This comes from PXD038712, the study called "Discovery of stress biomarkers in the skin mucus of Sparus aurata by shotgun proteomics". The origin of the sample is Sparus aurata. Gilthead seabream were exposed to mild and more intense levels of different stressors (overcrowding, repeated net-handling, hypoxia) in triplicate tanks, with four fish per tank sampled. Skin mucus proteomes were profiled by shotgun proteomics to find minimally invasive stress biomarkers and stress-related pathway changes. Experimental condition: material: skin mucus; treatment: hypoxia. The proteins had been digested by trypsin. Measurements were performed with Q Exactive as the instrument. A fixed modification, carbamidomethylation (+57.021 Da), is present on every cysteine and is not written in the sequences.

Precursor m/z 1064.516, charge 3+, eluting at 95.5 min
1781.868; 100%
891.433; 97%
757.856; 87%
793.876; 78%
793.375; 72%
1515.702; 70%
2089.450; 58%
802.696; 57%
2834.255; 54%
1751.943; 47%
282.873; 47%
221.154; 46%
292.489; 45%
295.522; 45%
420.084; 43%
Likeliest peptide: LLSQEEGEYFNVPVAPEGEEGNEELRQK with an M+1 precursor
Probability: 0.60
Also possible: another sequence or form (0.40)
Observed mass: 3190.526 Da (M+1 peak)
Identified fragments:
m/z 757.856: y13(2+)
m/z 793.375: y14(2+)
m/z 793.876: y14(2+) 13C
m/z 891.433: y16(2+)
m/z 1781.868: y16